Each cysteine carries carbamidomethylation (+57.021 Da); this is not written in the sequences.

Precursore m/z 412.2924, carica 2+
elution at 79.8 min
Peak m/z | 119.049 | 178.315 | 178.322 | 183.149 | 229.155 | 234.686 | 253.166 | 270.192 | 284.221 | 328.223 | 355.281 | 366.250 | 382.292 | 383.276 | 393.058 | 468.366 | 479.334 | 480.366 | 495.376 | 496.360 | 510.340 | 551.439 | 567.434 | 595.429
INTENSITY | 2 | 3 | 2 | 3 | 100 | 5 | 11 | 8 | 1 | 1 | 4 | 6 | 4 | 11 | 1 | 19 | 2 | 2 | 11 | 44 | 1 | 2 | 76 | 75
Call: IRIIVPL (confident)
Theoretical neutral mass: 822.5691 Da
Precursor mass error: +1.4 ppm
Explained intensity: 91%
Bonds covered: 4 of 6
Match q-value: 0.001
Source protein: Immunoglobulin J chain (JCHAIN, P01591)
Residues: 60-66
Specificity: one end was not made by the enzyme
Order taken from the database: I1-R2, P6-L7
Peak identities: y2 = 229.155, b2-17 = 253.166, b2 = 270.192, y3 = 328.223, a3 = 355.281, b3-17 = 366.250, b3 = 383.276, a4 = 468.366, b4-17 = 479.334, b4 = 496.360, a5 = 567.434, b5 = 595.429

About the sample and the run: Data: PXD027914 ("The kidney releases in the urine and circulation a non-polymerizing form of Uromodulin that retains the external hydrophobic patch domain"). Material from Homo sapiens was analysed. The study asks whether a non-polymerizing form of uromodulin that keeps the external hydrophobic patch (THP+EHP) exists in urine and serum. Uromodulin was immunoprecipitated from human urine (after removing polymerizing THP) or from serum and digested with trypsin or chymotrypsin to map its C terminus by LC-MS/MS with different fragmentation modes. Sample conditions: method: Orbitrap Fusion Lumos, chymotrypsin digest, EThcD. Enzyme used for proteolysis: chymotrypsin. Fragmentation = HCD.